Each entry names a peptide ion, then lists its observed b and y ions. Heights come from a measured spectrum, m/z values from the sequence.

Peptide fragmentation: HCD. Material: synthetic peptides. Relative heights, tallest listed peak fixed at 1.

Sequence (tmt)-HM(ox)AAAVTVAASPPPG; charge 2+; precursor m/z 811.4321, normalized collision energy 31
mz=173.092, relInt=0.120, ion=y2
mz=270.145, relInt=0.390, ion=y3
mz=367.198, relInt=1.000, ion=y4
mz=454.230, relInt=0.040, ion=y5
mz=464.250, relInt=0.090, ion=b7²⁺
mz=513.784, relInt=0.040, ion=b8²⁺
mz=549.302, relInt=0.110, ion=b9²⁺
mz=584.821, relInt=0.020, ion=b10²⁺
mz=585.302, relInt=0.020, ion=b3
mz=628.337, relInt=0.020, ion=b11²⁺
mz=656.339, relInt=0.030, ion=b4
mz=676.863, relInt=0.010, ion=b12²⁺
mz=727.376, relInt=0.060, ion=b5
mz=826.444, relInt=0.100, ion=b6
mz=927.492, relInt=0.050, ion=b7
mz=1026.560, relInt=0.070, ion=b8
mz=1097.598, relInt=0.080, ion=b9
mz=1168.635, relInt=0.100, ion=b10
mz=1255.667, relInt=0.160, ion=b11

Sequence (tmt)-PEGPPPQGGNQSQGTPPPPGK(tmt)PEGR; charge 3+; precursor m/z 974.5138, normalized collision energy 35
mz=175.119, relInt=0.020, ion=y1
mz=232.140, relInt=0.080, ion=y2
mz=436.761, relInt=0.010, ion=y6²⁺
mz=456.266, relInt=0.210, ion=b2
mz=458.236, relInt=0.140, ion=y4
mz=485.288, relInt=0.050, ion=y7²⁺
mz=513.287, relInt=0.310, ion=b3
mz=533.814, relInt=0.310, ion=y8²⁺
mz=582.340, relInt=0.410, ion=y9²⁺
mz=610.340, relInt=0.200, ion=b4
mz=630.867, relInt=0.840, ion=y10²⁺
mz=681.391, relInt=0.030, ion=y11²⁺
mz=707.393, relInt=0.070, ion=b5
mz=709.901, relInt=0.030, ion=y12²⁺
mz=773.931, relInt=0.010, ion=y13²⁺
mz=804.445, relInt=0.010, ion=b6
mz=815.494, relInt=0.010, ion=y5
mz=817.447, relInt=0.020, ion=y14²⁺
mz=872.515, relInt=0.040, ion=y6
mz=881.476, relInt=0.010, ion=y15²⁺
mz=932.504, relInt=0.350, ion=b7
mz=967.008, relInt=0.010, ion=y17²⁺
mz=969.568, relInt=0.170, ion=y7
mz=989.525, relInt=0.140, ion=b8
mz=995.519, relInt=0.020, ion=y18²⁺
mz=1046.547, relInt=0.110, ion=b9
mz=1066.621, relInt=0.370, ion=y8
mz=1108.074, relInt=0.020, ion=y20²⁺
mz=1156.601, relInt=0.050, ion=y21²⁺
mz=1160.590, relInt=0.160, ion=b10
mz=1163.673, relInt=0.410, ion=y9
mz=1205.127, relInt=0.050, ion=y22²⁺
mz=1232.653, relInt=0.020, ion=b21²⁺
mz=1233.638, relInt=0.030, ion=y23²⁺
mz=1260.726, relInt=1.000, ion=y10
mz=1288.648, relInt=0.110, ion=b11
mz=1345.701, relInt=0.020, ion=b23²⁺
mz=1361.774, relInt=0.040, ion=y11
mz=1374.211, relInt=0.050, ion=b24²⁺
mz=1375.680, relInt=0.080, ion=b12
mz=1418.795, relInt=0.120, ion=y12
mz=1503.739, relInt=0.020, ion=b13
mz=1546.854, relInt=0.030, ion=y13
mz=1560.760, relInt=0.040, ion=b14
mz=1661.808, relInt=0.110, ion=b15

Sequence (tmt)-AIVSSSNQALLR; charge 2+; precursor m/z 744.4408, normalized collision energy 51
mz=175.119, relInt=0.530, ion=y1
mz=288.203, relInt=0.060, ion=y2
mz=301.207, relInt=1.000, ion=b1
mz=401.287, relInt=0.030, ion=y3
mz=414.291, relInt=0.680, ion=b2
mz=472.324, relInt=0.040, ion=y4
mz=513.360, relInt=0.410, ion=b3
mz=600.392, relInt=0.240, ion=b4
mz=687.424, relInt=0.100, ion=b5
mz=714.426, relInt=0.010, ion=y6
mz=774.456, relInt=0.070, ion=b6
mz=888.499, relInt=0.060, ion=b7
mz=975.522, relInt=0.010, ion=y9

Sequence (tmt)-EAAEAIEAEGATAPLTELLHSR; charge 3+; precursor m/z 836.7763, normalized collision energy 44
mz=175.119, relInt=0.110, ion=y1
mz=262.151, relInt=0.050, ion=y2
mz=313.193, relInt=0.020, ion=y5²⁺
mz=359.213, relInt=0.140, ion=b1
mz=399.210, relInt=0.080, ion=y3
mz=430.250, relInt=0.130, ion=b2
mz=501.287, relInt=0.180, ion=b3
mz=512.294, relInt=0.050, ion=y4
mz=625.378, relInt=0.090, ion=y5
mz=630.330, relInt=0.660, ion=b4
mz=701.367, relInt=1.000, ion=b5
mz=754.421, relInt=0.040, ion=y6
mz=814.451, relInt=0.270, ion=b6
mz=855.468, relInt=0.080, ion=y7
mz=943.493, relInt=0.160, ion=b7
mz=968.552, relInt=0.040, ion=y8
mz=1014.531, relInt=0.050, ion=b8
mz=1065.605, relInt=0.150, ion=y9
mz=1136.642, relInt=0.030, ion=y10
mz=1143.573, relInt=0.010, ion=b9
mz=1237.690, relInt=0.020, ion=y11
mz=1365.749, relInt=0.020, ion=y13

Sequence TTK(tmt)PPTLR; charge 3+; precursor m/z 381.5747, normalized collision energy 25
mz=175.119, relInt=0.110, ion=y1
mz=203.103, relInt=0.080, ion=b2
mz=243.655, relInt=0.110, ion=y4²⁺
mz=288.203, relInt=0.020, ion=y2
mz=292.182, relInt=0.860, ion=y5²⁺
mz=329.210, relInt=0.020, ion=b4²⁺
mz=389.251, relInt=0.040, ion=y3
mz=470.811, relInt=0.540, ion=y6²⁺
mz=486.303, relInt=0.670, ion=y4
mz=521.335, relInt=0.080, ion=y7²⁺
mz=560.361, relInt=0.320, ion=b3
mz=583.356, relInt=1.000, ion=y5

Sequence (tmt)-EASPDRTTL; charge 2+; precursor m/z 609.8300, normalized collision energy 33
mz=132.102, relInt=0.040, ion=y1
mz=233.150, relInt=0.260, ion=y2
mz=334.197, relInt=0.050, ion=y3
mz=359.213, relInt=0.520, ion=b1
mz=430.250, relInt=0.210, ion=b2
mz=443.235, relInt=0.630, ion=b6²⁺
mz=490.298, relInt=1.000, ion=y4
mz=493.759, relInt=0.200, ion=b7²⁺
mz=517.282, relInt=0.510, ion=b3
mz=544.283, relInt=0.410, ion=b8²⁺
mz=702.378, relInt=0.170, ion=y6
mz=729.362, relInt=0.680, ion=b5
mz=789.410, relInt=0.140, ion=y7
mz=860.447, relInt=0.280, ion=y8

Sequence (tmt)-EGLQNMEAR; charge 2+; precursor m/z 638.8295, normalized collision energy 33
mz=175.119, relInt=0.440, ion=y1
mz=246.156, relInt=1.000, ion=y2
mz=359.213, relInt=0.270, ion=b1
mz=416.234, relInt=0.100, ion=b2
mz=506.239, relInt=0.060, ion=y4
mz=529.318, relInt=0.200, ion=b3
mz=620.282, relInt=0.080, ion=y5
mz=657.377, relInt=0.290, ion=b4
mz=748.341, relInt=0.070, ion=y6
mz=771.420, relInt=0.500, ion=b5
mz=861.425, relInt=0.050, ion=y7
mz=902.460, relInt=0.240, ion=b6
mz=918.446, relInt=0.430, ion=y8
mz=1031.503, relInt=0.680, ion=b7
mz=1102.540, relInt=0.200, ion=b8

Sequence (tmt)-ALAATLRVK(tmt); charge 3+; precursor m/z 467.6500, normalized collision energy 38
mz=301.207, relInt=0.400, ion=b1
mz=316.226, relInt=0.060, ion=y3²⁺
mz=372.768, relInt=0.050, ion=y4²⁺
mz=376.276, relInt=1.000, ion=y1
mz=414.291, relInt=0.410, ion=b2
mz=463.803, relInt=0.400, ion=b7²⁺
mz=475.344, relInt=0.920, ion=y2
mz=485.328, relInt=0.740, ion=b3
mz=494.329, relInt=0.190, ion=y7²⁺
mz=513.337, relInt=0.060, ion=b8²⁺
mz=550.871, relInt=0.310, ion=y8²⁺
mz=556.366, relInt=0.730, ion=b4
mz=657.413, relInt=0.610, ion=b5
mz=770.497, relInt=0.090, ion=b6
mz=916.614, relInt=0.080, ion=y6
mz=987.651, relInt=0.070, ion=y7

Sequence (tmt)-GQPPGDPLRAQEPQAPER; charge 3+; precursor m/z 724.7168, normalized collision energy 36
mz=175.119, relInt=0.080, ion=y1
mz=287.192, relInt=0.040, ion=b1
mz=401.214, relInt=0.030, ion=y3
mz=415.250, relInt=0.210, ion=b2
mz=472.251, relInt=0.010, ion=y4
mz=512.303, relInt=0.020, ion=b3
mz=574.325, relInt=0.010, ion=b9²⁺
mz=666.377, relInt=0.010, ion=b5
mz=673.873, relInt=0.010, ion=b11²⁺
mz=696.373, relInt=1.000, ion=y12²⁺
mz=697.363, relInt=0.230, ion=y6
mz=738.394, relInt=0.060, ion=b12²⁺
mz=781.404, relInt=0.400, ion=b6
mz=782.397, relInt=0.100, ion=y14²⁺
mz=826.405, relInt=0.020, ion=y7
mz=830.924, relInt=0.020, ion=y15²⁺
mz=850.950, relInt=0.030, ion=b14²⁺
mz=879.450, relInt=0.090, ion=y16²⁺
mz=886.468, relInt=0.030, ion=b15²⁺
mz=954.464, relInt=0.020, ion=y8
mz=991.541, relInt=0.030, ion=b8
mz=999.516, relInt=0.020, ion=b17²⁺
mz=1025.501, relInt=0.060, ion=y9